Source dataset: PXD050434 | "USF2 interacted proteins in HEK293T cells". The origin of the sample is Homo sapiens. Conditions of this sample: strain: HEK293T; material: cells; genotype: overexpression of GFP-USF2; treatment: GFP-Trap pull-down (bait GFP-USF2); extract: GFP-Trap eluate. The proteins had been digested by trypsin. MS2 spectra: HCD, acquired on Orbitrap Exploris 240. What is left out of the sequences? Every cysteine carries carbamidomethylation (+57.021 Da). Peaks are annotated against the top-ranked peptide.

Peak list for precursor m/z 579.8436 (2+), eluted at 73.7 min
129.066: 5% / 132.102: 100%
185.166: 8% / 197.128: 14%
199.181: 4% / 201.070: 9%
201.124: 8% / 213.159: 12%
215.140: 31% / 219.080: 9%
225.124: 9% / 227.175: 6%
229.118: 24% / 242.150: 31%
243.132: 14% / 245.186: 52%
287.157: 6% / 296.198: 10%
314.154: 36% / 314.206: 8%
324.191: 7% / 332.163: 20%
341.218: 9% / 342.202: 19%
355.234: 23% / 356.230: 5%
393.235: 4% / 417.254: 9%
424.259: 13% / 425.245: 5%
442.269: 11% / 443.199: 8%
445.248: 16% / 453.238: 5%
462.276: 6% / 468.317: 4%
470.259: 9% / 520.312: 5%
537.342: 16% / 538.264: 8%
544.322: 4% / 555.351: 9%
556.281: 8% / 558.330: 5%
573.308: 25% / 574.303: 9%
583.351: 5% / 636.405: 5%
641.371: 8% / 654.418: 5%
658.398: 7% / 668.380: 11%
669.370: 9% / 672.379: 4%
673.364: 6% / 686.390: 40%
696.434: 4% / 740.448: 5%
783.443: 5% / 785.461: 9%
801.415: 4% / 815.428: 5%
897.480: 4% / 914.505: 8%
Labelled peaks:
132.102 → y1
185.166 → int LV-CO
201.070 → b2-H2O
201.124 → int SL
213.159 → int LV
215.140 → int EI-CO
219.080 → b2
225.124 → int EI-H2O
227.175 → y2-H2O
229.118 → int VE
242.150 → int LQ
243.132 → int EI
245.186 → y2
296.198 → int SLL-H2O
314.154 → b3-H2O
314.206 → int SLL
324.191 → int LVE-H2O
332.163 → b3
341.218 → int QLV
342.202 → int LVE
355.234 → int LLQ
417.254 → a4
442.269 → int SLLQ
445.248 → b4
468.317 → int LLQL
470.259 → int QLVE
556.281 → b5-NH3
573.308 → b5
658.398 → a6
668.380 → b6-H2O
669.370 → b6-NH3
686.390 → b6
696.434 → y6-H2O
785.461 → b7
897.480 → b8-NH3
914.505 → b8
Proposed sequence: MSLLQLVEIL
Conf.: high, 99%
Modifications: none; Chemical formula: C53H95N11O15S; Mass error: -0.3 ppm; Matched intensity: 77%; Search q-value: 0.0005; Neutral mass: 1157.673 Da; Peptide ends: one end was not made by the enzyme